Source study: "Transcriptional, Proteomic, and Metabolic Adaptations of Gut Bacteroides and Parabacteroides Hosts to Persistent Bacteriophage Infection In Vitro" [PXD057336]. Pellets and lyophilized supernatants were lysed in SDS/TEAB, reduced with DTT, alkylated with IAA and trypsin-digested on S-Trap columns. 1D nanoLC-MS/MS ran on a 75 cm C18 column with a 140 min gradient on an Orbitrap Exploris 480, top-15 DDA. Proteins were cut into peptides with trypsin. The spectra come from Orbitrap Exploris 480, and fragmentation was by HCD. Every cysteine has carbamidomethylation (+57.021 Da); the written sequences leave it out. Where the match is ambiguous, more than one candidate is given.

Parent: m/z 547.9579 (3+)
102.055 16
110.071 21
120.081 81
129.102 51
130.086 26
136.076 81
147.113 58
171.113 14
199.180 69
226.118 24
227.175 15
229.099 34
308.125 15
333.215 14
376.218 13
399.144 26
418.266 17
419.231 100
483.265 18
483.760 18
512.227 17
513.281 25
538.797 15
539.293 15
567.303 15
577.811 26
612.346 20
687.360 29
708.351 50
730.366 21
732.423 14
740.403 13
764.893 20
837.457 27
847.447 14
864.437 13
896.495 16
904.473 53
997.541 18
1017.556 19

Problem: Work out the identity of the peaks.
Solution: 147.113 -> y(1) +K | 418.266 -> y(4) +TAV | 732.423 -> y(8) | 847.447 -> y(9) +N(+0.98) | 904.473 -> y(10) +G | 1017.556 -> y(11) +I | 577.811 -> y(12)(2+) +H | 708.351 -> y(14)(2+) +TC | 764.893 -> y(15)(2+) +I | 227.175 -> b(2) +II | 129.102 -> y(1)-H2O | 130.086 -> y(1)-NH3 | 199.180 -> a(2) | 399.144 -> int(TCH) | 512.227 -> int(ITCH) | 110.071 -> immonium H

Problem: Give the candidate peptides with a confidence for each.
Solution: IITCHIGN(+0.98)GGSITAVK
Estimated confidence: confident, 99%
Lower-ranked matches: none